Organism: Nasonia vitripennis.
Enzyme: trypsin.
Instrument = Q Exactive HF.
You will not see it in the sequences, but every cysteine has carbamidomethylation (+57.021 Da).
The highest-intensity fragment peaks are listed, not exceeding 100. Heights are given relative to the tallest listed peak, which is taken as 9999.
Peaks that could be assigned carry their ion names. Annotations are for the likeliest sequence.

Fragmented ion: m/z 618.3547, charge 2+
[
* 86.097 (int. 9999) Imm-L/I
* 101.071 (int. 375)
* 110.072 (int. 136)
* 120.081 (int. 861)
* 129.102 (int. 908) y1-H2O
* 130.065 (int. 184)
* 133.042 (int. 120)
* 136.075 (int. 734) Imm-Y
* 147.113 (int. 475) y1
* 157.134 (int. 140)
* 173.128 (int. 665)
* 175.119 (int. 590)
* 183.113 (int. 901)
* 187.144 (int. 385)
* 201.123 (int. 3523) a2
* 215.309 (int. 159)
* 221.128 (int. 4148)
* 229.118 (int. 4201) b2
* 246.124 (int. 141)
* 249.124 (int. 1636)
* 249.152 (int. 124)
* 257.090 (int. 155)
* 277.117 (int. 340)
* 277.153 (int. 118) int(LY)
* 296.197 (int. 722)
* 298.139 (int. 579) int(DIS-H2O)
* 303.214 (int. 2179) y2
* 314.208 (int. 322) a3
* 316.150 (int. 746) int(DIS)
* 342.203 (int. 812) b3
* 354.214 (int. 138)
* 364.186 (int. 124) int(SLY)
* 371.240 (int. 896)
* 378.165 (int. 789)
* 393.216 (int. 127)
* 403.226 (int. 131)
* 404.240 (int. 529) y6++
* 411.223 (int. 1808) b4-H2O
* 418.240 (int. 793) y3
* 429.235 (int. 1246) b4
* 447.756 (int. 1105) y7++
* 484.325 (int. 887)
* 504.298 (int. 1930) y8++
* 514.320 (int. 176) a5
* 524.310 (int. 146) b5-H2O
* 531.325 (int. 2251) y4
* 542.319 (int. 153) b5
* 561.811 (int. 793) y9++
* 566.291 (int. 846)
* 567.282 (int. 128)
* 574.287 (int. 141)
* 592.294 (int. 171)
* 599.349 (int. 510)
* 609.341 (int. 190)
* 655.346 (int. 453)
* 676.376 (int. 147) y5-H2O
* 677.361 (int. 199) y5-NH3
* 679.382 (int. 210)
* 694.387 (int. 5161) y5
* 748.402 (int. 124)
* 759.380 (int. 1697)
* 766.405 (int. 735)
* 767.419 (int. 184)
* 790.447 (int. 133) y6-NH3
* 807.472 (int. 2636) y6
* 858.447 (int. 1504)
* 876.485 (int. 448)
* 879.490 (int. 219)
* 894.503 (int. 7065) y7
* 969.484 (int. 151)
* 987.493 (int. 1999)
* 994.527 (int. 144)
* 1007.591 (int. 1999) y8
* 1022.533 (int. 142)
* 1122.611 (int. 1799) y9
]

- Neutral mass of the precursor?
  1234.695 Da. Working: subtract the proton mass 1.00728 from the m/z, then multiply by 2.

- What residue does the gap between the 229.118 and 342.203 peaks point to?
  The spacing comes out at 113.085. That corresponds to leucine or isoleucine (L/I), residue mass 113.084.

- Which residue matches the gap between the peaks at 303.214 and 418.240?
  They sit 115.026 apart, and that matches aspartate (D) (residue mass 115.027).

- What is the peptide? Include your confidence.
  IDISLYLDRK (confidence 0.99)